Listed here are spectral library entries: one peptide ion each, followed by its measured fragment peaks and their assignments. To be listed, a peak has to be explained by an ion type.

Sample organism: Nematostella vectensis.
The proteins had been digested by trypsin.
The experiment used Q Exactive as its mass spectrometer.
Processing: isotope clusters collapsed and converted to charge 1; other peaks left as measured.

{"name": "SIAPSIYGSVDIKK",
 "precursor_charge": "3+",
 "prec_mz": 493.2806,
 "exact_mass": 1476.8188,
 "Mz": [129.102, 130.086, 136.076, 141.102, 147.113, 157.097, 167.082, 169.097, 173.129, 185.092, 201.123, 238.119, 242.187, 244.166, 256.130, 272.160, 275.207, 280.166, 298.176, 341.220, 351.202, 359.157, 369.215, 388.291, 503.317, 546.309, 602.389, 689.416, 746.442, 909.504, 1022.593, 1109.623, 1206.673, 1259.698, 1277.710],
 "height": [188, 35, 156, 77, 74, 33, 48, 64, 999, 87, 316, 52, 21, 15, 81, 49, 67, 66, 49, 35, 41, 19, 44, 71, 48, 15, 17, 24, 213, 365, 68, 122, 346, 22, 222],
 "ion": ["y1-H2O", "y1-NH3", "Y immonium", "int AP-CO", "y1", "int PS-CO", "int PS-H2O", "int AP", "a2", "int PS", "b2", "int APS-H2O", "int IK", "a3", "int APS", "b3", "y2", "int PSI-H2O", "int PSI", "a4", "b4-H2O", "int GSVD", "b4", "y3", "y4", "y10-H2O^2", "y5", "y6", "y7", "y8", "y9", "y10", "y11", "y12-H2O", "y12"]}
Certainty: 99%

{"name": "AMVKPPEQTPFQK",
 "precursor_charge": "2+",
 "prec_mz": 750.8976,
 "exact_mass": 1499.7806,
 "Mz": [129.102, 130.086, 147.112, 175.090, 203.084, 228.171, 245.129, 258.144, 275.170, 302.150, 359.211, 373.186, 519.294, 527.299, 553.261, 620.337, 974.486, 982.505, 1053.520, 1071.547, 1199.634],
 "height": [791, 21, 90, 104, 358, 176, 12, 46, 13, 33, 10, 17, 139, 15, 105, 16, 53, 16, 32, 999, 116],
 "ion": ["y1-H2O", "y1-NH3", "y1", "a2", "b2", "int VK", "int PF", "y2-NH3", "y2", "b3", "int MVK", "int PFQ", "y4", "b5", "int PPEQT", "y5", "y8", "b9", "y9-H2O", "y9", "y10"]}
Certainty: 99%

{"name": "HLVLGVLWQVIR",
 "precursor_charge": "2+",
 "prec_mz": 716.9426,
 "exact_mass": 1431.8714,
 "Mz": [110.072, 171.113, 175.119, 185.165, 213.159, 223.155, 251.150, 332.208, 350.218, 463.302, 520.321, 619.397, 701.408, 732.472, 814.493, 913.565, 970.581, 1083.665, 1182.736, 1295.821, 1432.873],
 "height": [615, 37, 80, 54, 61, 609, 939, 391, 287, 89, 31, 49, 102, 32, 141, 56, 436, 567, 999, 218, 409],
 "ion": ["H immonium", "int LG", "y1", "int LV-CO", "int LV", "a2", "b2", "b3-H2O", "b3", "b4", "b5", "b6", "y5", "b7", "y6", "y7", "y8", "y9", "y10", "y11", "parent"]}
Certainty: 99%